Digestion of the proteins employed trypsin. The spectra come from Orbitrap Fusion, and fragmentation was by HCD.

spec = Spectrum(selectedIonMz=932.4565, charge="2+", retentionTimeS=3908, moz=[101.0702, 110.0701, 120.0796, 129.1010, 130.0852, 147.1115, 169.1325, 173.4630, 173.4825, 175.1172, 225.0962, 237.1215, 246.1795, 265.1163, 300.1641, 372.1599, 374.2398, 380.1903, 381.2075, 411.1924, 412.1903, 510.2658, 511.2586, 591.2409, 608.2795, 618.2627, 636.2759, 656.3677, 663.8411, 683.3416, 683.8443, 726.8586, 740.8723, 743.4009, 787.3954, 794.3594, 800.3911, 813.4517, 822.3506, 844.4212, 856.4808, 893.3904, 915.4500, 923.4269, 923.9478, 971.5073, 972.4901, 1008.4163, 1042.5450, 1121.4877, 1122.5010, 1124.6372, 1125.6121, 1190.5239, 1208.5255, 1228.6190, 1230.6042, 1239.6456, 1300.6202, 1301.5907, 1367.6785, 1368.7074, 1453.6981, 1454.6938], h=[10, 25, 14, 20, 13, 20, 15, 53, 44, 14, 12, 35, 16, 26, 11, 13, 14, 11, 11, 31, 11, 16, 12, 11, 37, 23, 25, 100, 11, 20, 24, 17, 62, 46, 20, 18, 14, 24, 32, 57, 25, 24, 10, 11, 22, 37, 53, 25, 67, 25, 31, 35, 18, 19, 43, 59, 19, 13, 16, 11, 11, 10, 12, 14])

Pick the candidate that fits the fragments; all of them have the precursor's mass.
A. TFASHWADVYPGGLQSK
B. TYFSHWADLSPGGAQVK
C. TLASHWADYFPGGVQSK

B fits best. Count of matched b and y ions: 1 for A, 20 for B and 2 for C.

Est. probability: 99%
Explained peaks: 656.3677 is y7 | 1042.5450 is y11 | 1228.6190 is y12 | 743.4009 is y8 | 1208.5255 is b10 | 971.5073 is y10 | 608.2795 is a5 | 237.1215 is a2 | 822.3506 is b6 | 1122.5010 is b9 iso1 | 411.1924 is internal PGGAQ | 265.1163 is b2 | 856.4808 is y9 | 1121.4877 is b9 | 1008.4163 is b8 | 110.0701 is H immonium | 636.2759 is b5 | 893.3904 is b7 | 683.8443 is y13++ iso1 | 618.2627 is b5-H2O | 923.9478 is precursor-NH3++ | 129.1010 is y1-H2O | 683.3416 is y13++ | 147.1115 is y1 | 1190.5239 is b10-H2O | 794.3594 is a6 | 726.8586 is y14++ | 510.2658 is internal PGGAQV | 246.1795 is y2 | 374.2398 is y3 | 800.3911 is y15++ | 120.0796 is F immonium | 130.0852 is y1-NH3 | 225.0962 is internal SH | 412.1903 is b3 | 101.0702 is Q immonium